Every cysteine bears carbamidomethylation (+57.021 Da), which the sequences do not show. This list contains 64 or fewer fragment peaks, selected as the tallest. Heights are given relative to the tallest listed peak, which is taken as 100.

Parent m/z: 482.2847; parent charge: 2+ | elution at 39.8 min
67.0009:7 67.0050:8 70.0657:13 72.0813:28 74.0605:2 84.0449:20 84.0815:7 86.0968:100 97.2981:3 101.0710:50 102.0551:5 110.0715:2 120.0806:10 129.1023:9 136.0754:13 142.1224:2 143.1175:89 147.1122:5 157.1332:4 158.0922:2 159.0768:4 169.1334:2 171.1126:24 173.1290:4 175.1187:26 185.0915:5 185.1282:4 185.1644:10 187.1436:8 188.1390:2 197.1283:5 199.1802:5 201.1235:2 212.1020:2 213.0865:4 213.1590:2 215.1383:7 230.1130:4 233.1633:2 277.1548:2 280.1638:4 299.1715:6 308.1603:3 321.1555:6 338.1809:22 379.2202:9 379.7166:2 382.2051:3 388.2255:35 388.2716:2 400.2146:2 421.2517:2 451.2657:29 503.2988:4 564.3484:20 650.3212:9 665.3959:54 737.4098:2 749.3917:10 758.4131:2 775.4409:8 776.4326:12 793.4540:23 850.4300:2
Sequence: GLQTLLYR (0.99)
Formula: C44H74N12O12
Calculated mass: 962.5549 Da
Mass error: -0.1 ppm
Intensity explained: 74%
From protein: Inner membrane complex protein IMC2A (TGGT1_228170, S7UX86)
Position in protein: 1431-1438
Organism: Toxoplasma gondii
Stretches of unproven order: G1-L2
Matched peaks:
y1	175.12
y2	338.18
y3	451.27
y4	564.35
y5	665.40
y6	793.45
b2	171.11
b3	299.17
b4	400.21
y1-NH3	158.09
y2-NH3	321.16
y6-H2O	775.44
y6-NH3	776.43
y6-H2O++	388.23
b4-H2O	382.21
a2	143.12
int TL-CO	187.14
int TL-H2O	197.13
int QT-H2O	212.10
int TL	215.14
int QT	230.11
int LY	277.15
Imm-T	74.06
Imm-Q-NH3	84.04
Imm-L/I	86.10
Imm-Q	101.07
Imm-Y	136.08

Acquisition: Organism: Toxoplasma gondii GT1. Enzyme used for proteolysis: trypsin. MS instrument: Q Exactive Plus.